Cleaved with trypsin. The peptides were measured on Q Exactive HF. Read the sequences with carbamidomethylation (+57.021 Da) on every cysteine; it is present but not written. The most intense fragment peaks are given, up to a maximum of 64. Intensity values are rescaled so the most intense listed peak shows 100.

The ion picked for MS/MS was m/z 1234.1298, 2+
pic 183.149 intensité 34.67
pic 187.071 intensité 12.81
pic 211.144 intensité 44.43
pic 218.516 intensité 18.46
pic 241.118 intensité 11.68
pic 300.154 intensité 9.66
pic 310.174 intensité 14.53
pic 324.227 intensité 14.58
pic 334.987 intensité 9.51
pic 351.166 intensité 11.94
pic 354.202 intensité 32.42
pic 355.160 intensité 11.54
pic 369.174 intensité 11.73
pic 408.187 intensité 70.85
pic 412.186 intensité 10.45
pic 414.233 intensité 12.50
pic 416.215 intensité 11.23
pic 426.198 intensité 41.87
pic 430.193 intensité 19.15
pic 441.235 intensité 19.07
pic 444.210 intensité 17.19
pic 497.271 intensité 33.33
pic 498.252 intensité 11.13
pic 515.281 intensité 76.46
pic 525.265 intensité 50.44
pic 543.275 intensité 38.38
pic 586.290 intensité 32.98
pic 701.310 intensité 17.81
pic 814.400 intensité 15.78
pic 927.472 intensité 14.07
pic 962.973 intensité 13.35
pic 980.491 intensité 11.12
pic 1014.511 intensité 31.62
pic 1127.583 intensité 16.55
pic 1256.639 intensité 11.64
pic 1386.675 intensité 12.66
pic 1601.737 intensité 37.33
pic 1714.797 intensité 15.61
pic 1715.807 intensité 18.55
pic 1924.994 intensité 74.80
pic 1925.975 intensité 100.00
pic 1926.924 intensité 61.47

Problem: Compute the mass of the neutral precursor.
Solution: In daltons, 2466.245, from (m/z − 1.00728) × 2.

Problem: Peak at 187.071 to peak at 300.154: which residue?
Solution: The difference is 113.083, which corresponds to leucine or isoleucine (L/I), residue mass 113.084.

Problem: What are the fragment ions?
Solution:
310.174,y2 +YK
586.290,y4 +EF
701.310,y5 +D
814.400,y6 +L
927.472,y7 +L
1014.511,y8 +S
1127.583,y9 +L
1256.639,y10 +E
1601.737,y13 +SEE
1924.994,y16 +PIL
187.071,b2 +Q[Deamidated]G
300.154,b3 +L
444.210,b5 +SG
543.275,b6 +V
369.174,b4-H2O
426.198,b5-H2O
525.265,b6-H2O
416.215,a5
515.281,a6
324.227,int(PIL)

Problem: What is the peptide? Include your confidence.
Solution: Q[Deamidated]GLSGVPILSEEELSLLDEFYK 0.99

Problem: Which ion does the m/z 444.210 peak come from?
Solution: m/z 444.210 is b5: the first 5 residues (QGLSG), charge 1+.

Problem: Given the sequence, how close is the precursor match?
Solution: The error is +1.3 ppm relative to the theoretical m/z of 1234.1282.

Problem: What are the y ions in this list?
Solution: y2, y4, y5, y6, y7, y8, y9, y10, y13 and y16.